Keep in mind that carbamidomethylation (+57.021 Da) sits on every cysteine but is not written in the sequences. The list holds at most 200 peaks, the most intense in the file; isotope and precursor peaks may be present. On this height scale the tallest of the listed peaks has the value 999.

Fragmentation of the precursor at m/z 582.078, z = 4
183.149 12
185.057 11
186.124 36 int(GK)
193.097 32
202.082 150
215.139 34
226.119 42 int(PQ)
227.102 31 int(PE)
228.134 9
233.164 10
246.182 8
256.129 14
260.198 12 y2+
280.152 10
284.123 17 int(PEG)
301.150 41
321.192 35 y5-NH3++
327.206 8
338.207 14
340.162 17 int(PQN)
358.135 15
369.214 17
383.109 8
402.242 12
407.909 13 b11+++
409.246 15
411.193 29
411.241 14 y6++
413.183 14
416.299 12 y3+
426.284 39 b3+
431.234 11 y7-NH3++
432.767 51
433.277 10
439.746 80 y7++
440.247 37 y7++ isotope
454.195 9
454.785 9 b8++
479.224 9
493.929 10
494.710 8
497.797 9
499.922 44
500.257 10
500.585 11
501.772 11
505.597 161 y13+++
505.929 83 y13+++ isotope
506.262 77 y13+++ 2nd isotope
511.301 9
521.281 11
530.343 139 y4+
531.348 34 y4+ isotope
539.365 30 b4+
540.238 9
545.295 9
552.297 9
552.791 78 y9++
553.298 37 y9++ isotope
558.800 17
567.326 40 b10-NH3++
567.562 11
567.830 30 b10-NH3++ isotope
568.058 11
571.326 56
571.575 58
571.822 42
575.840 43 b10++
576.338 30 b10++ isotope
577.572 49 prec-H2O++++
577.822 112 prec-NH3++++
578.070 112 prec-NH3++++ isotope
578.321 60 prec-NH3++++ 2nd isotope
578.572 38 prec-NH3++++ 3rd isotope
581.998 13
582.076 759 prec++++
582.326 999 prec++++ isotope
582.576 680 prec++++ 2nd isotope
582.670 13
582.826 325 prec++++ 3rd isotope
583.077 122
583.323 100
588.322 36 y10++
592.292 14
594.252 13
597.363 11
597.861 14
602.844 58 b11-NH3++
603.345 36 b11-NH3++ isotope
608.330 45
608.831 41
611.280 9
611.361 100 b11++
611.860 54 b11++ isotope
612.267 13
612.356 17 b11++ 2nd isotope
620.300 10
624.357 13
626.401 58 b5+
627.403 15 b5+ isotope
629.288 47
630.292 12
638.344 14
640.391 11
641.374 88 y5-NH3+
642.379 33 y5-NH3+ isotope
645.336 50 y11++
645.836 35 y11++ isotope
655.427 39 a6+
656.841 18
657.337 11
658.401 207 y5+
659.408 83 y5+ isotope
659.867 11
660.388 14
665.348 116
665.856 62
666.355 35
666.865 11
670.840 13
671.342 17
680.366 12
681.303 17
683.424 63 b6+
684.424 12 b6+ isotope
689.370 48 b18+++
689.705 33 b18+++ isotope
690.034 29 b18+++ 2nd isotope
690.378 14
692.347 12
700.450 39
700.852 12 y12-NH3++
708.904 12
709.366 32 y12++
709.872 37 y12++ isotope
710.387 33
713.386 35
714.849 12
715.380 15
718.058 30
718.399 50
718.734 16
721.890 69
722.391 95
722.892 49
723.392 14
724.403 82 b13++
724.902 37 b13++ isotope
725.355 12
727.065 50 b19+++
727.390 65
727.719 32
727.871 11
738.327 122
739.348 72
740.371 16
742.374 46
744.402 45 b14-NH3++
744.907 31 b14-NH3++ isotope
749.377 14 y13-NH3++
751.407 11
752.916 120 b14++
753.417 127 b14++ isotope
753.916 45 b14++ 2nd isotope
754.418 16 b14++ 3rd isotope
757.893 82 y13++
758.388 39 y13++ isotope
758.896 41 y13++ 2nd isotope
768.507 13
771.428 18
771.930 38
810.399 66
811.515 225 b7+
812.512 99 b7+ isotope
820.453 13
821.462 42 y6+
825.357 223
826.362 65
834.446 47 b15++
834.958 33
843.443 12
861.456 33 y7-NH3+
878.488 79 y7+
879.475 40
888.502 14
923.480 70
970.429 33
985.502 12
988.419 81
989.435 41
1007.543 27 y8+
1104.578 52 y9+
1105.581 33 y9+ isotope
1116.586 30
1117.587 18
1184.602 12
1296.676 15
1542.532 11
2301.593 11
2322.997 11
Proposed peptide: [Carbamyl]-ILRLSGKPQNAPEGYQNRLK - 99%
PTMs: carbamylation on the N-terminus | Protein match: Cell division cycle protein 20 homolog (CDC20, Q12834) | Residues: 130-149 | Measured neutral mass: 2324.283 Da

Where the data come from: Source species: Homo sapiens. Conditions of this sample: strain: U2OS; extract: His10-SUMO-2 conjugate purification (denaturing). The protease here was trypsin. Fragmentation technique: HCD.